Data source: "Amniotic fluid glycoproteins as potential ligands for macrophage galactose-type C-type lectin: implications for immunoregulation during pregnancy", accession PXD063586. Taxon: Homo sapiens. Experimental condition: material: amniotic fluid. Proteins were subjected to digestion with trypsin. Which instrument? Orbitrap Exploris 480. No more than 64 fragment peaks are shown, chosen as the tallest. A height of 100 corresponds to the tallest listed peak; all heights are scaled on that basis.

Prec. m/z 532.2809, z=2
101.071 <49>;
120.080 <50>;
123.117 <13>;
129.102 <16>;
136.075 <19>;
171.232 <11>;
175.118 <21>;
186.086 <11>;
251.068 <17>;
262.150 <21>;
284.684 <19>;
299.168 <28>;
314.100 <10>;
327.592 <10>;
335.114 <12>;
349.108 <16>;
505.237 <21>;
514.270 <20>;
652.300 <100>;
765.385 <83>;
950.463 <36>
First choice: LGQIFDSQR (confidence 0.99)
Molecular formula: C46H74N14O15 | Precursor mass error: +1.4 ppm | Explained intensity: 69% | Cleavages seen: 5 of 8 | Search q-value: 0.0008 | Protein: Galectin-3-binding protein (LGALS3BP, Q08380) | Residues: 143-151 | Taxon: Homo sapiens | Precursor neutral mass: 1062.547 Da
Peak identities: 101.071 -> imm. Q; 120.080 -> imm. F; 175.118 -> y1; 186.086 -> int(GQ); 299.168 -> b3; 505.237 -> y4; 652.300 -> y5; 765.385 -> y6; 950.463 -> y8